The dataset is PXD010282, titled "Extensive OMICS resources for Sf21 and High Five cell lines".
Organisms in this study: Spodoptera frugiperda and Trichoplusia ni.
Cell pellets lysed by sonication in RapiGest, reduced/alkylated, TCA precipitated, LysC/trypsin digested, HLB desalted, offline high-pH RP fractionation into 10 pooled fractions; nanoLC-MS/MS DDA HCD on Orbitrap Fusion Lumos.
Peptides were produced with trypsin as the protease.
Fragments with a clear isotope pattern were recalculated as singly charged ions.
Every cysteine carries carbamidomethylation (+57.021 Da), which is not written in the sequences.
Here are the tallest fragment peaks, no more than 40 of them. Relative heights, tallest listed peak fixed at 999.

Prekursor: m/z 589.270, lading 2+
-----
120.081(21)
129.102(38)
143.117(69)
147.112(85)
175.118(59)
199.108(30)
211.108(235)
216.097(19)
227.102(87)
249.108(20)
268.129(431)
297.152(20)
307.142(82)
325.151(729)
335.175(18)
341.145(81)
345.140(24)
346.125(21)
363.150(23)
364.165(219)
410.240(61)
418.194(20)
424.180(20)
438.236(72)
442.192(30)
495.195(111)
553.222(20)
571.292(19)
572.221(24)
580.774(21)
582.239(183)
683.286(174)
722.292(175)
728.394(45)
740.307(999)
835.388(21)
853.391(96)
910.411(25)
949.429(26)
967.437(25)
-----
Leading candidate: LN(-17.03)GGLGTSMGCK (prob. 75%)
Interpreted peaks: [(129.102, "y1-H2O"), (147.112, "y1"), (211.108, "b2"), (268.129, "b3"), (307.142, "y2"), (325.151, "b4"), (364.165, "y3"), (410.240, "a5"), (418.194, "y8-H2O^2"), (438.236, "b5"), (582.239, "y5"), (683.286, "y6"), (722.292, "y7-H2O"), (740.307, "y7"), (835.388, "y8-H2O"), (853.391, "y8"), (910.411, "y9"), (949.429, "y10-H2O"), (967.437, "y10")]